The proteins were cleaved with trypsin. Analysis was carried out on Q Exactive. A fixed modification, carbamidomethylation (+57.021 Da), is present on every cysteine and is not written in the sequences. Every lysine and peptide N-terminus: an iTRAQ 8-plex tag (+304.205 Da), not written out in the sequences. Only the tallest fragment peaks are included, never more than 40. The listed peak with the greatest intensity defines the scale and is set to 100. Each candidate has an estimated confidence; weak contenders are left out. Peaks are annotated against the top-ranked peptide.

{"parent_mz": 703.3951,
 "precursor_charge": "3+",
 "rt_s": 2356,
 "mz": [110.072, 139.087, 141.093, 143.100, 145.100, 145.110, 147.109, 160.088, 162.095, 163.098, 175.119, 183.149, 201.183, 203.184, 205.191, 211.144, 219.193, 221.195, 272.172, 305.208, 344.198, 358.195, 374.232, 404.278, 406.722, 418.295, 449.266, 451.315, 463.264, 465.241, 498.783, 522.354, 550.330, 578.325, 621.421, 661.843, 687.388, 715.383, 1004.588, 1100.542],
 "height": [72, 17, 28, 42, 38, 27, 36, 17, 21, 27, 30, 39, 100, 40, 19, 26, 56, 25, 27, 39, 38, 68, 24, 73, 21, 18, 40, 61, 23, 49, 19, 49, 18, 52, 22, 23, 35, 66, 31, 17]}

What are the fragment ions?
y1 (451.315), y2 (522.354), y3 (621.421), b1 (465.241), b2 (578.325), b3 (715.383), b3++ (358.195), b4++ (406.722), b5++ (463.264), b6++ (498.783), b9-H2O++ (661.843), a2 (550.330), a3 (687.388), H immonium (110.072)

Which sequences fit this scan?
CLHPLANETFVAK
Reliability: 0.99